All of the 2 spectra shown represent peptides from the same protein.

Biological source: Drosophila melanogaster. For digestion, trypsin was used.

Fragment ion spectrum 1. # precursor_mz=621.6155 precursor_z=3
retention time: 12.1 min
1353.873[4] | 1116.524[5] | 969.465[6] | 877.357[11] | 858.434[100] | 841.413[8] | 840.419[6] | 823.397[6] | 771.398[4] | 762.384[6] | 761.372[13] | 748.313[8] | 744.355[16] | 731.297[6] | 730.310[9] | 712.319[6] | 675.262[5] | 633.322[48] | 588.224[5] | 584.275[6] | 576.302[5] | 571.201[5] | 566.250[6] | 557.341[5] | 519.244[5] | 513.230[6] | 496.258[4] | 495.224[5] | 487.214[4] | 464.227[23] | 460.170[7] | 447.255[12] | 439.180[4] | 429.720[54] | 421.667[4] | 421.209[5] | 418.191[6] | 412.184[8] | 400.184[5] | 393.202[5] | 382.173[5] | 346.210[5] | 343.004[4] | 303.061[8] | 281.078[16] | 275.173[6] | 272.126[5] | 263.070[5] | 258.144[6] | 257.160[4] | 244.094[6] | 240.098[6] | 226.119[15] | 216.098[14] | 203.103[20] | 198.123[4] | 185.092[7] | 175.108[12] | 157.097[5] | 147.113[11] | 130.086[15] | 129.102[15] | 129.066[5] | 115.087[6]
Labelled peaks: 858.434 = y8 | 429.720 = y8 2+ | 633.322 = y6 | 203.103 = b2 | 744.355 = y7-NH3 | 130.086 = y1-NH3 | 129.102 = y1-H2O | 226.119 = int. QP | 216.098 = int. SQ | 761.372 = y7 | 175.108 = a2 | 447.255 = y4 | 147.113 = y1 | 877.357 = b8 | 730.310 = b7-H2O | 412.184 = int. PQGE | 841.413 = y8-NH3 | 748.313 = b7 | 460.170 = int. TDNE | 185.092 = b2-H2O | 513.230 = int. PQGET | 244.094 = int. NE | 258.144 = y2-NH3 | 969.465 = y9-NH3 | 840.419 = y8-H2O | 275.173 = y2 | 418.191 = b4 | 400.184 = b4-H2O | 576.302 = y5 | 272.126 = b3-H2O | 421.209 = y8-NH3 2+ | 519.244 = b5 | 346.210 = y3 | 198.123 = int. QP-CO | 257.160 = y2-H2O
Interpretation: TTSQTDNEQPQGETAQK 99%

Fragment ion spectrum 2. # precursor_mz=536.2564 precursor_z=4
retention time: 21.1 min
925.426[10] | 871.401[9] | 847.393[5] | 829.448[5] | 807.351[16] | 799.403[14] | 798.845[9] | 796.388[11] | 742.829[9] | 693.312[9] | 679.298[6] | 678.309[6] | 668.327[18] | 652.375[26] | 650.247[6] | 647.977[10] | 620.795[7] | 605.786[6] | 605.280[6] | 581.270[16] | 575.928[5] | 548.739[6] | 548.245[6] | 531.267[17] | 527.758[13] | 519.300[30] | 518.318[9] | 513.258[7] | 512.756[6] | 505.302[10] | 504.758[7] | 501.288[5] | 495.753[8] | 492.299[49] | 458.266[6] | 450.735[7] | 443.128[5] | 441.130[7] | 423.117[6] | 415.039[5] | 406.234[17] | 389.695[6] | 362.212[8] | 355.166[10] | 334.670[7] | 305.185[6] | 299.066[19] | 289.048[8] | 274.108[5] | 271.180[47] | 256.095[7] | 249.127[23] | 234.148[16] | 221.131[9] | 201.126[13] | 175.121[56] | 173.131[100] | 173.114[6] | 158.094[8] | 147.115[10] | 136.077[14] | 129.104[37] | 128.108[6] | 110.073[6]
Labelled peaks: 173.131 = a2 | 175.121 = y1 | 668.327 = y5 | 531.267 = y4 | 807.351 = y13 2+ | 581.270 = y14 3+ | 201.126 = b2 | 796.388 = y6 | 925.426 = y7 | 647.977 = y16 3+ | 871.401 = y14 2+ | 798.845 = y13-NH3 2+ | 742.829 = y12 2+ | 158.094 = y1-NH3 | 334.670 = y5 2+ | 620.795 = y10 2+ | 513.258 = y4-H2O | 678.309 = y11 2+ | 458.266 = int. SLKE | 512.756 = y8 2+ | 110.073 = imm. H
Interpretation: SISLKEEDTDVEQHQNNR 99%
Likely co-fragmented peptide: DGTM[Oxidation]FVTASK [z=2] - 147.115 = y1 | 234.148 = y2 | 274.108 = b3 | 305.185 = y3 | 406.234 = y4 | 505.302 = y5 | 652.375 = y6

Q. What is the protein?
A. LD30155p (lost, Q9VN21).

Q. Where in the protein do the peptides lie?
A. SISLKEEDTDVEQHQNNR (277-294), TTSQTDNEQPQGETAQK (312-328).

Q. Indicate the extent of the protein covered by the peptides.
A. 35 of the 545 residues, or 6%.